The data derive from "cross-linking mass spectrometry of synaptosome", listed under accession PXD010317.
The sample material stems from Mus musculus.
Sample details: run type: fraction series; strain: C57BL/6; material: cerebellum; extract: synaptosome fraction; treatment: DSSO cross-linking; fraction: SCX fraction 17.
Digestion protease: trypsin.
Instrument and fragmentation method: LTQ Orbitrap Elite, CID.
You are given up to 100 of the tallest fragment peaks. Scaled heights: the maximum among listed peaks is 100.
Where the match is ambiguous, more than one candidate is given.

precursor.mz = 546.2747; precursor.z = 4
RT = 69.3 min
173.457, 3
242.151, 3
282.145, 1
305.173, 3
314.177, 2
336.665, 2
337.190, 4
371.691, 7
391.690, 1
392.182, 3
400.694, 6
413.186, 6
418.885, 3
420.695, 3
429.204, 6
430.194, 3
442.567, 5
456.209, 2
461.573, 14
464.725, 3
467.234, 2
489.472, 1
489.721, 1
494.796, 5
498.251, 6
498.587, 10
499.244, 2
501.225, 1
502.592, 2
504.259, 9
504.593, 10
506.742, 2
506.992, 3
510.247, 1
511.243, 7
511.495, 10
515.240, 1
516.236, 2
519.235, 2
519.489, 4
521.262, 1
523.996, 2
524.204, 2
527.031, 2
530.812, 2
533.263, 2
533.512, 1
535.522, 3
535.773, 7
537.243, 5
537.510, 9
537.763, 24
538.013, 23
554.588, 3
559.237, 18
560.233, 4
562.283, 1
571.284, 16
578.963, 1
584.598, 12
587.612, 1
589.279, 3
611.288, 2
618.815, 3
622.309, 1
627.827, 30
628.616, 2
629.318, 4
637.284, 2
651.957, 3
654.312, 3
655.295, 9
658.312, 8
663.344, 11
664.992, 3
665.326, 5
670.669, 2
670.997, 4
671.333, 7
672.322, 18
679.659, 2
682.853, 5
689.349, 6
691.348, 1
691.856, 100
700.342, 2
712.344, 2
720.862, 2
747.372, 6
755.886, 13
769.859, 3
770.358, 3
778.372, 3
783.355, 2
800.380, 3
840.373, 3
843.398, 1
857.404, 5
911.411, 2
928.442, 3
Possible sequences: {"(carb)-KEEELQGALARGDDETLHK": "80%"}
Precursor neutral mass: 2181.070 Da
Ions assigned:
  691.856 y13^2
  627.827 y11^2
  559.237 b4
  672.322 b5
  571.284 y10^2
  461.573 y13^3
  755.886 y14^2
  663.344 b12^2
  504.593 y14^3 isotope
  504.259 y14^3
  655.295 b5-17
  671.333 y18^3 isotope
  371.691 y6^2
  429.204 b7^2
  747.372 y14-17^2
  400.694 b6^2
  442.567 b12^3
  682.853 y13-18^2
  857.404 b7
  670.997 y18^3
  840.373 b7-17
  800.380 b6
  654.312 b5-18
  464.725 b8^2
  418.885 y11^3
  420.695 b7-17^2
  305.173 y5-18^2
  430.194 b3
  778.372 b14^2
  770.358 b14-17^2 isotope
  392.182 b6-17^2
  242.151 int LQ
  928.442 b8
  769.859 b14-17^2
  336.665 b5^2
  314.177 y5^2
  712.344 b13-17^2
  720.862 b13^2
  456.209 b8-17^2
  911.411 b8-17
  783.355 b6-17
  391.690 b6-18^2
  521.262 b9^2
  562.283 y10-18^2